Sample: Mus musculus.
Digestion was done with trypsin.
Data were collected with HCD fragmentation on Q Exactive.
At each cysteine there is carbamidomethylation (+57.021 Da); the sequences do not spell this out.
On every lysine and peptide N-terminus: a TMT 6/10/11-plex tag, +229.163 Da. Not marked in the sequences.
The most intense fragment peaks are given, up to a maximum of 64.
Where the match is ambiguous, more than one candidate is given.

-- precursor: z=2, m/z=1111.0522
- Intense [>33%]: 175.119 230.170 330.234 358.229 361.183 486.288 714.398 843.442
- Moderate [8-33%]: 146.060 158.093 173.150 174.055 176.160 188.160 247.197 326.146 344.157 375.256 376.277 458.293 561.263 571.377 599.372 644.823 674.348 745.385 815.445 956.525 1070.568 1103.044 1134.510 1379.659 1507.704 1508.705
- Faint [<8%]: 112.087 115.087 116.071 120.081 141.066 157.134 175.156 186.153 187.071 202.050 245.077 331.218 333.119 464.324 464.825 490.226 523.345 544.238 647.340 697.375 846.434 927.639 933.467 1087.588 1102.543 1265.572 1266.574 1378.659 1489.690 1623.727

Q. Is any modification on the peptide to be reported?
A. Yes, it has dioxidation on W8.

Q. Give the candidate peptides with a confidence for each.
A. QQLDELNW(diox)STALAEGER (good)

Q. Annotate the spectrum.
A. 230.170 intact tag; 358.229 b1; 486.288 b2; 714.398 b4; 361.183 y3; 175.119 y1; 330.234 a1; 843.442 b5; 599.372 b3; 1134.510 y10-NH3; 956.525 b6; 458.293 a2; 1508.705 y13 iso1; 158.093 y1-NH3; 561.263 y5; 571.377 a3; 1507.704 y13; 1070.568 b7; 674.348 y6; 344.157 y3-NH3; 745.385 y7; 815.445 a5; 1379.659 y12 iso1; 490.226 y4; 1378.659 y12; 187.071 int(EG); 933.467 y9; 112.087 imm. R-NH3; 245.077 int(DE); 333.119 int(NW(diox)); 697.375 b4-NH3; 1266.574 y11 iso1; 1265.572 y11; 846.434 y8; 1102.543 p-NH3^2+; 544.238 y5-NH3; 1489.690 y13-H2O